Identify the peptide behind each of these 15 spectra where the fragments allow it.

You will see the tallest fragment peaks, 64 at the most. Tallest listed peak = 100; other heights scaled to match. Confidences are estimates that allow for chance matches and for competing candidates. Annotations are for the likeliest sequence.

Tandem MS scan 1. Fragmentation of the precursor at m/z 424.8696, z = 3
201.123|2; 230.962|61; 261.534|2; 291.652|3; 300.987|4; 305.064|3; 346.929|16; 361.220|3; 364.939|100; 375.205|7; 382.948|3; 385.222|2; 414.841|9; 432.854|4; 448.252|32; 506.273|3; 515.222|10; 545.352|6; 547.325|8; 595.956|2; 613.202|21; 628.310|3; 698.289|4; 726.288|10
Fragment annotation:
mz,ion
361.220,y3 +SVR
448.252,y4 +S
547.325,y5 +V
613.202,b5
726.288,b6 +I
515.222,b5-H3PO4
628.310,b6-H3PO4
698.289,a6
Sequence: S[+79.9663]RSSDIVSSVR
Confidence: less likely, 35%
Alternative assignments: SRS[+79.9663]SDIVSSVR - less likely, 30%; SRSS[+79.9663]DIVSSVR - less likely, 20%
The doubt is over which residue is modified.
Source protein: GTPase-activating protein and VPS9 domain-containing protein 1 (GAPVD1, Q14C86)
Location: 900-910

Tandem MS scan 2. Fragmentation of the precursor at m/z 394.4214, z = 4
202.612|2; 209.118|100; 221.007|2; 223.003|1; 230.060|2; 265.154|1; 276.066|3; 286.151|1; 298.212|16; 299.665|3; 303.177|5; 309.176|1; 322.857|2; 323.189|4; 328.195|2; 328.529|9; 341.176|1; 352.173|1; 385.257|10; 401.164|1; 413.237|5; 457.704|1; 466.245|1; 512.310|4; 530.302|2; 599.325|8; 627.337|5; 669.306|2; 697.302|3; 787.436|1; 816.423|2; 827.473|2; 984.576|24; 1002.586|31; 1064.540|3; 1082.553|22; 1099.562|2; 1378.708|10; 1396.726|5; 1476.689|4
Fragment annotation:
mz,ion
303.177,y2 +QR
466.245,y3 +Y
286.151,y2-NH3
401.164,b6-H3PO4 2+
457.704,b7-H3PO4 2+
Sequence: S[+79.9663]RS[+79.9663]HDRLPYQR
Confidence: highly likely, 85%
Alternative assignments: something unlisted - less likely, 15%
Source protein: Dual specificity protein kinase CLK3 (CLK3, P49761)
Location: 49-59

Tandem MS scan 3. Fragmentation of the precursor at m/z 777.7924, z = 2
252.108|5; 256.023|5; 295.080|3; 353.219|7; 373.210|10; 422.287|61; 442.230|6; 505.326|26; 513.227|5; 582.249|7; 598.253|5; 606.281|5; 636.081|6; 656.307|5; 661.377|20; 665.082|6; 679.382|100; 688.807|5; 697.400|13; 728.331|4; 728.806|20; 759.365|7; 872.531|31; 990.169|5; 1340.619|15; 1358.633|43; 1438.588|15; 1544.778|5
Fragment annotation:
mz,ion
373.210,y3 +PEK
513.227,b5
442.230,y4-H3PO4
598.253,y11-H3PO4 2+
582.249,b6-H3PO4
728.806,precursor-H3PO4 2+
Sequence: FNGGHS[+79.9663]PTHS[+79.9663]PEK
Confidence: more likely than not, 80%
Alternative assignments: FNGGHS[+79.9663]PT[+79.9663]HSPEK - less likely, 5%; something unlisted - less likely, 15%
The doubt is over which residue is modified.
Source protein: CD2-associated protein (CD2AP, Q9Y5K6)
Location: 505-517

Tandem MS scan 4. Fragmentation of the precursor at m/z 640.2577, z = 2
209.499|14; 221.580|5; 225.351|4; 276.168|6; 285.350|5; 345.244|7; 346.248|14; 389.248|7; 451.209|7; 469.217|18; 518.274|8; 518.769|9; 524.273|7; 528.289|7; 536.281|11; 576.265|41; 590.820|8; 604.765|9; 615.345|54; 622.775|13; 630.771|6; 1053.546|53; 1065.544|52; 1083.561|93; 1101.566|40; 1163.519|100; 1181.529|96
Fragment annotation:
mz,ion
276.168,y2 +TR
389.248,y3 +L
615.345,y5 +PE
Sequence: SSRS[+79.9663]S[+79.9663]PELTR
Confidence: less likely, 30%
Alternative assignments: SS[+79.9663]RSS[+79.9663]PELTR - less likely, 25%; S[+79.9663]SRSS[+79.9663]PELTR - less likely, 25%; something unlisted - less likely, 20%
The doubt is over which residue is modified.

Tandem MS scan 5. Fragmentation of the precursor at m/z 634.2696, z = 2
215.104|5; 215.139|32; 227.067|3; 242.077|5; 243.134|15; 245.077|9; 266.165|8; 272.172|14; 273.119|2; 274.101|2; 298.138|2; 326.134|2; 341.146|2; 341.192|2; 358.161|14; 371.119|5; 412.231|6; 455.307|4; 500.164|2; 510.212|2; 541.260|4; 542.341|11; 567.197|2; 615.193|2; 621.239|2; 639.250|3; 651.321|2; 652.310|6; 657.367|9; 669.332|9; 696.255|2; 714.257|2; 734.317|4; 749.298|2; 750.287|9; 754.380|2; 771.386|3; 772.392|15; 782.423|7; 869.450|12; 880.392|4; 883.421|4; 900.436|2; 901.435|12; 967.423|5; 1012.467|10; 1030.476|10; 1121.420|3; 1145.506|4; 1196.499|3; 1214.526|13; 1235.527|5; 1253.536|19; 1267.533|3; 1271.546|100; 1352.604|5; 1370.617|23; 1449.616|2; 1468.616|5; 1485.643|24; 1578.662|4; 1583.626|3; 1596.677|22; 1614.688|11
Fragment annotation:
mz,ion
272.172,y2 +PR
510.212,y4 +AS[+79.9663]
639.250,y5 +E
880.392,y7 +LQ
967.423,y8 +S
341.192,y3-H3PO4
412.231,y4-H3PO4
621.239,y5-H2O
669.332,y6-H3PO4
749.298,y6-H2O
750.287,y6-NH3
782.423,y7-H3PO4
869.450,y8-H3PO4
1267.533,precursor
Sequence: GGGESLQEAS[+79.9663]PR
Confidence: highly likely, 90%
Source protein: Isoform 5 of RNA-binding protein 10 (RBM10, P98175-5)
Location: 21-32

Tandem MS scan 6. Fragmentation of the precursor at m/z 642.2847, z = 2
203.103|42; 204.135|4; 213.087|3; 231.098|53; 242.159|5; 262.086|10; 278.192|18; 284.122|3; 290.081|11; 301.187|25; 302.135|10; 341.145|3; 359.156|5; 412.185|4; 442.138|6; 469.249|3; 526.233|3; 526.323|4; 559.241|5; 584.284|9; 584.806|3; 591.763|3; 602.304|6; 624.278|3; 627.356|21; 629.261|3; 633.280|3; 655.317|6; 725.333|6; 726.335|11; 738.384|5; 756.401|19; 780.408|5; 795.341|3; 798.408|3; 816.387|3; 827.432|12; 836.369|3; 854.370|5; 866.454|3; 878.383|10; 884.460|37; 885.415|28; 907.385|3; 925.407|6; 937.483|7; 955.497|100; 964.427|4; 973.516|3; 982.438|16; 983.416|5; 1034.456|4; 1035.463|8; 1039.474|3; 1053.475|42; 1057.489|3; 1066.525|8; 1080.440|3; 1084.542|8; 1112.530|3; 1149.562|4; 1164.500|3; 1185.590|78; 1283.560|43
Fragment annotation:
mz,ion
204.135,y2 +GK
301.187,y3 +P
725.333,y6 +TRS[+79.9663]
854.370,y7 +E
925.407,y8 +A
982.438,y9 +G
1053.475,y10 +A
591.763,y11 2+ +E
231.098,b2 +TE
302.135,b3 +A
359.156,b4 +G
559.241,b6 +AE
816.387,b8 +TR
1080.440,b10 +S[+79.9663]P
627.356,y6-H3PO4
756.401,y7-H3PO4
836.369,y7-H2O
827.432,y8-H3PO4
884.460,y9-H3PO4
964.427,y9-H2O
955.497,y10-H3PO4
1035.463,y10-H2O
1084.542,y11-H3PO4
1164.500,y11-H2O
213.087,b2-H2O
284.122,b3-H2O
341.145,b4-H2O
412.185,b5-H2O
885.415,b9-H3PO4
1039.474,b11-H3PO4
203.103,a2
633.280,precursor-H2O 2+
1283.560,precursor
Sequence: TEAGAETRS[+79.9663]PGK
Confidence: almost certain, 99%
Source protein: ATP-dependent RNA helicase DDX24 (DDX24, Q9GZR7)
Location: 279-290

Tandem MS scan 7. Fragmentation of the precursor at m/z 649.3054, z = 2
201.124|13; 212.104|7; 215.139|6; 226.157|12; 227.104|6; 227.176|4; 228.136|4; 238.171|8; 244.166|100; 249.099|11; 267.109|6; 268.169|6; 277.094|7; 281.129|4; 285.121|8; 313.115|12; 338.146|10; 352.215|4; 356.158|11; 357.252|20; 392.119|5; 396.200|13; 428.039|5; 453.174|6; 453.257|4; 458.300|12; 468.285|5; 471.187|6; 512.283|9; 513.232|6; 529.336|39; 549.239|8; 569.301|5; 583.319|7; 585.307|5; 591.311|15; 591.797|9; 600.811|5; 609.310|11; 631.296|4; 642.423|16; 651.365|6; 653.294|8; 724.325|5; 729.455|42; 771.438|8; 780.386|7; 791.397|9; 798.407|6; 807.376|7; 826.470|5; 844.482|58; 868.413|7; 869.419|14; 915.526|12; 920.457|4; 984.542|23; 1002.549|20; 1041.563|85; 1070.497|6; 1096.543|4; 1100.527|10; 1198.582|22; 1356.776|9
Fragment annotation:
mz,ion
244.166,y2 +PK
357.252,y3 +L
458.300,y4 +T
529.336,y5 +A
642.423,y6 +I
729.455,y7 +S
844.482,y8 +D
915.526,y9 +A
226.157,y2-H2O
826.470,y8-H2O
984.542,y10-H3PO4
1041.563,y11-H3PO4
285.121,b4-H3PO4
356.158,b5-H3PO4
471.187,b6-H3PO4
201.124,int(SI)
215.139,int(TL)
Sequence: GTGS[+79.9663]ADSIATLPK
Confidence: about even, 55%
Alternative assignments: GT[+79.9663]GSADSIATLPK - about even, 45%
The doubt is over which residue is modified.
Source protein: DNA excision repair protein ERCC-6-like (ERCC6L, Q2NKX8)
Location: 804-816

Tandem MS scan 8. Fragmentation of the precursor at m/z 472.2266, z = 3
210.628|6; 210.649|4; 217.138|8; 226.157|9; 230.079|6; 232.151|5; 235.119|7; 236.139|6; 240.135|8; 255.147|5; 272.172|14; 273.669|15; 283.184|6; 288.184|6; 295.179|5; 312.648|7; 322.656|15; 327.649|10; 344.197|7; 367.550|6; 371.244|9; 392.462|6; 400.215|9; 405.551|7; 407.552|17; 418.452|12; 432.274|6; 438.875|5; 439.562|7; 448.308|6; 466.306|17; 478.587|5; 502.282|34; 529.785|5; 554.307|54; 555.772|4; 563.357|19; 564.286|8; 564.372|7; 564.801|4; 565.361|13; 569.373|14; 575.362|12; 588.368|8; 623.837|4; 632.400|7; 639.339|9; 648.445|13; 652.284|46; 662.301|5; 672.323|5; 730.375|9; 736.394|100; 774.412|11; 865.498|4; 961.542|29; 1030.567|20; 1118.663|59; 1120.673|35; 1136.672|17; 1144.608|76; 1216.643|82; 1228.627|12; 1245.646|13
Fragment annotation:
mz,ion
272.172,y2 +PR
371.244,y3 +V
502.282,y4 +M
639.339,y5 +H
736.394,y6 +P
961.542,y8 +PK
672.323,y11 2+ +TNS[+79.9663]
255.147,y2-NH3
1030.567,y9-H3PO4
555.772,y9-H2O 2+
1144.608,y10-H3PO4
1245.646,y11-H3PO4
Sequence: ATNS[+79.9663]PKPHMVPR
Confidence: highly likely, 90%
Alternative assignments: AT[+79.9663]NSPKPHMVPR - less likely, 10%
The doubt is over which residue is modified.
Source protein: Ankyrin repeat domain-containing protein 17 (ANKRD17, O75179)
Location: 1937-1948

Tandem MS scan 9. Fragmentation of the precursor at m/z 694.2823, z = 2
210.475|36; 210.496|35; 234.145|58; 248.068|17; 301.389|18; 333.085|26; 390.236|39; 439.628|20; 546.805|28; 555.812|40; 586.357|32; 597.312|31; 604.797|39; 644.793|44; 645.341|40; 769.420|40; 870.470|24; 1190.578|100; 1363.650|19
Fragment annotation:
mz,ion
234.145,y2 +SK
390.236,y4 +GV
586.357,y6 +PV
333.085,b3 +GDC[+57.0215]
769.420,y8-H3PO4
870.470,y9-H3PO4
Sequence: GDC[+57.0215]STNS[+79.9663]PVGVSK
Confidence: highly likely, 95%
Source protein: Histone-lysine N-methyltransferase, H3 lysine-36 specific (NSD1, Q96L73)
Location: 942-954

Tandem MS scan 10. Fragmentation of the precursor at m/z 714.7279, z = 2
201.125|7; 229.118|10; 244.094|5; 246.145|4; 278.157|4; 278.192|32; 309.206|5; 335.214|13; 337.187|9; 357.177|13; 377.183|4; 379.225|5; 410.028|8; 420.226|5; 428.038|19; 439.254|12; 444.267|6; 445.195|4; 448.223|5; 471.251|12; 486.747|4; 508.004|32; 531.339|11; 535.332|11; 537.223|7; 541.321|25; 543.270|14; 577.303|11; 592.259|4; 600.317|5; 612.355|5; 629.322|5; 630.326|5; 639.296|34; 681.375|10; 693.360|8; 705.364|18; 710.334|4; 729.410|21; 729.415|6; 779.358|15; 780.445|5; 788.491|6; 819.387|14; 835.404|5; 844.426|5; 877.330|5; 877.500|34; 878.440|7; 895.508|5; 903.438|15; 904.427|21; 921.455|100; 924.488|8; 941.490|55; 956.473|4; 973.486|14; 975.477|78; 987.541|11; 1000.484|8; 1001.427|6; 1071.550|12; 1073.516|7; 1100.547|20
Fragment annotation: none made
Sequence: S[+79.9663]QSC[+57.0215]SDT[+79.9663]AQER
Confidence: less likely, 25%
Alternative assignments: S[+79.9663]QSC[+57.0215]S[+79.9663]DTAQER - less likely, 15%; S[+79.9663]QS[+79.9663]C[+57.0215]SDTAQER - less likely, 10%; SQS[+79.9663]C[+57.0215]SDT[+79.9663]AQER - less likely, 5%; something unlisted - about even, 45%
The doubt is over which residue is modified.

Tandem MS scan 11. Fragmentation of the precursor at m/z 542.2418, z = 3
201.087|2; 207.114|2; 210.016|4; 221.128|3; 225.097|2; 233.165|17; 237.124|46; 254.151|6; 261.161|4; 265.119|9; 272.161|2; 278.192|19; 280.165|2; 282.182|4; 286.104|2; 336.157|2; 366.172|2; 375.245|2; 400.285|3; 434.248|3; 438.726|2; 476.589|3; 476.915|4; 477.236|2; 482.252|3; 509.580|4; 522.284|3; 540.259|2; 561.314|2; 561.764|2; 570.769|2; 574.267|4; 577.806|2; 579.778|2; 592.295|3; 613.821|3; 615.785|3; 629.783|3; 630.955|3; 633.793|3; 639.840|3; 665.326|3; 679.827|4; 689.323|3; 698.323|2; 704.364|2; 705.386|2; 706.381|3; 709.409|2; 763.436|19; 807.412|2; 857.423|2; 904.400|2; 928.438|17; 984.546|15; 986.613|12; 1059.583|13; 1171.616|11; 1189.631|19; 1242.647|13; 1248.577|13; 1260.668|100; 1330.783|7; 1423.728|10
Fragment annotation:
mz,ion
477.236,y4
706.381,y6 +TK
807.412,y7 +T
261.161,b2 +LF
438.726,y8-H3PO4 2+
633.793,y12-H3PO4 2+
233.165,a2
509.580,precursor-H3PO4 3+
Sequence: LFTSDSS[+79.9663]TTKENSK
Confidence: about even, 60%
Alternative assignments: LFTSDSST[+79.9663]TKENSK - less likely, 10%; LFTS[+79.9663]DSSTTKENSK - less likely, 5%; LFTSDS[+79.9663]STTKENSK - less likely, 5%; something unlisted - less likely, 20%
The doubt is over which residue is modified.

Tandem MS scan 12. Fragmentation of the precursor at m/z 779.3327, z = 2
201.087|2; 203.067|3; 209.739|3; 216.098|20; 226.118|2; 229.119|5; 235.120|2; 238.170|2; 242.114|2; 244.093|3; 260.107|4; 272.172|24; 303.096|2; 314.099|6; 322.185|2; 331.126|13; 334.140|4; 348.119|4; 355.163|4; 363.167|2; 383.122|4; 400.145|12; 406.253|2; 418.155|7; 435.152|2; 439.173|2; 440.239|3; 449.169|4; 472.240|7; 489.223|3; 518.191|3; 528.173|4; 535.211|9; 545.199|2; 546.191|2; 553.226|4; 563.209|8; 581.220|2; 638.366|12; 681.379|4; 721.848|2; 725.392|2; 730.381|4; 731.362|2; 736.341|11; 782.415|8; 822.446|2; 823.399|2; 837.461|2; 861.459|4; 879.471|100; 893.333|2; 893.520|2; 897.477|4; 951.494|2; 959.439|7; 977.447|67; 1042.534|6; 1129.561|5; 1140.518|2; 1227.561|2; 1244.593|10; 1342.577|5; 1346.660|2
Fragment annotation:
mz,ion
272.172,y2 +PR
439.173,y3 +S[+79.9663]
736.341,y6 +PSL
977.447,y9 +PGS
489.223,y9 2+
1140.518,y10 +Y
1227.561,y11 +S
1342.577,y12 +D
216.098,b2 +SQ
331.126,b3 +D
418.155,b4 +S
581.220,b5 +Y
638.366,y6-H3PO4
725.392,y7-H3PO4
782.415,y8-H3PO4
879.471,y9-H3PO4
959.439,y9-H2O
440.239,y9-H3PO4 2+
1042.534,y10-H3PO4
1129.561,y11-H3PO4
1244.593,y12-H3PO4
314.099,b3-NH3
400.145,b4-H2O
563.209,b5-H2O
553.226,a5
203.067,int(DS)
242.114,int(PGS)
244.093,int(QD)
Sequence: SQDSYPGSPSLS[+79.9663]PR
Confidence: almost certain, 98%
Source protein: Ran-binding protein 10 (RANBP10, Q6VN20)
Location: 358-371

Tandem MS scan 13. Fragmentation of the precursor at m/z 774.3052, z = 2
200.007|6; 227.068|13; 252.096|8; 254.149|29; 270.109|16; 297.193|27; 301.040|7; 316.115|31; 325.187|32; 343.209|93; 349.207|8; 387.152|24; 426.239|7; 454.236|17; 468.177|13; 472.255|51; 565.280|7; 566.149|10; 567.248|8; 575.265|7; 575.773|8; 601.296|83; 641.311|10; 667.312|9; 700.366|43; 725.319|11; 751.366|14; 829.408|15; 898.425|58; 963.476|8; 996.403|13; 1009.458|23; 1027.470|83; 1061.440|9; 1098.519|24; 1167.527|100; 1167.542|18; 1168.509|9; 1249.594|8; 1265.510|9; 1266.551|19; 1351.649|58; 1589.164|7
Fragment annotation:
mz,ion
343.209,y3 +PAR
472.255,y4 +E
601.296,y5 +E
700.366,y6 +V
829.408,y7 +E
996.403,y8 +S[+79.9663]
898.425,y8-H3PO4
1027.470,y9-H3PO4
1098.519,y10-H3PO4
1265.510,y11-H3PO4
254.149,b3-H3PO4
325.187,b4-H3PO4
454.236,b5-H3PO4
725.319,precursor-H3PO4 2+
Sequence: ALS[+79.9663]AES[+79.9663]EVEEPAR
Confidence: almost certain, 99%
Source protein: Zinc finger protein 513 (ZNF513, Q8N8E2)
Location: 94-106

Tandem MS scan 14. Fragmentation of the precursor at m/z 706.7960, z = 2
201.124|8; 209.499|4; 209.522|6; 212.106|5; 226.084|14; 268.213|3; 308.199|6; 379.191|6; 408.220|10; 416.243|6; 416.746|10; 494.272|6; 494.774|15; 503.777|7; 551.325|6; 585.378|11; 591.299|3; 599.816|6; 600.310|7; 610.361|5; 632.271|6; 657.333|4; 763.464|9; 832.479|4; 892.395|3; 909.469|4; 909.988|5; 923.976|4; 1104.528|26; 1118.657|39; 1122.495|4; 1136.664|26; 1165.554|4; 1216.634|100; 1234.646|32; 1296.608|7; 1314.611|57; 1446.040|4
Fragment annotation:
mz,ion
600.310,y5
657.333,y6 +G
Sequence: DPAFS[+79.9663]ASGPEAQR
Confidence: about even, 40%
Alternative assignments: DPAFSAS[+79.9663]GPEAQR - less likely, 20%; something unlisted - about even, 40%
The doubt is over which residue is modified.

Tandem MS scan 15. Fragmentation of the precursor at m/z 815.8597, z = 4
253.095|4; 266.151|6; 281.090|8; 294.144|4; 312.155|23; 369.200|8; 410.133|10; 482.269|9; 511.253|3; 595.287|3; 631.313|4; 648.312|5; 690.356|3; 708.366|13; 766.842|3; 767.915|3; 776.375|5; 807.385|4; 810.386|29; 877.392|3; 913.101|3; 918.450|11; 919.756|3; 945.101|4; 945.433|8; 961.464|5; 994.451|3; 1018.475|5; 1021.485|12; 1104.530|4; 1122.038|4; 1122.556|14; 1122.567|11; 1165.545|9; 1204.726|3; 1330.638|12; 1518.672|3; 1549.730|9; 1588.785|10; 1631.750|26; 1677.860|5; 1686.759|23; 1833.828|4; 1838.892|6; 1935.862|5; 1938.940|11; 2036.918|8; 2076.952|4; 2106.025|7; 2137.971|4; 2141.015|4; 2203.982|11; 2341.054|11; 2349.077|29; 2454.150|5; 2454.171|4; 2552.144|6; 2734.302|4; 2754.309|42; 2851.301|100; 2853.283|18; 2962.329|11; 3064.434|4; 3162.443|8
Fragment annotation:
mz,ion
369.200,y3 +GHR
810.386,y8
1122.567,y11 +PSK
1518.672,y14 +SQT[+79.9663]
1686.759,y16 +PA
1833.828,y17 +F
2203.982,y23
2341.054,y24 +H
2851.301,y29
281.090,b2 +S[+79.9663]L
410.133,b3 +E
1588.785,y16-H3PO4
2106.025,y23-H3PO4
1122.038,y24-H3PO4 2+
2962.329,y30-H2O
312.155,b3-H3PO4
253.095,a2
511.253,int(PAENV)
648.312,int(PAENVH)
Sequence: S[+79.9663]LEPAENVHGAGGGAFPASQT[+79.9663]PSKPASADGHR
Confidence: more likely than not, 65%
Alternative assignments: S[+79.9663]LEPAENVHGAGGGAFPAS[+79.9663]QTPSKPASADGHR - less likely, 20%
The doubt is over which residue is modified.
Source protein: Proto-oncogene tyrosine-protein kinase Src (SRC, P12931)
Location: 17-48

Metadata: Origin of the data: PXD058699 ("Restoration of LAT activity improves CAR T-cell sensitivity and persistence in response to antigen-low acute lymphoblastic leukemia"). Sampled organism(s): Homo sapiens. The study asks why CD22BBz CAR T-cells respond poorly to antigen-low leukemia, using SILAC phosphoproteomics. CD22BBz CAR Jurkat cells were co-incubated for 15 minutes with NALM6 cells expressing wild-type or low CD22. Heavy and light CAR-Jurkat cells were mixed per replicate, with label-flip in two of four replicates. The proteins had been digested by trypsin. Source instrument: Q Exactive HF-X. Fragment m/z values are singly charged equivalents where a charge could be assigned, and as recorded otherwise.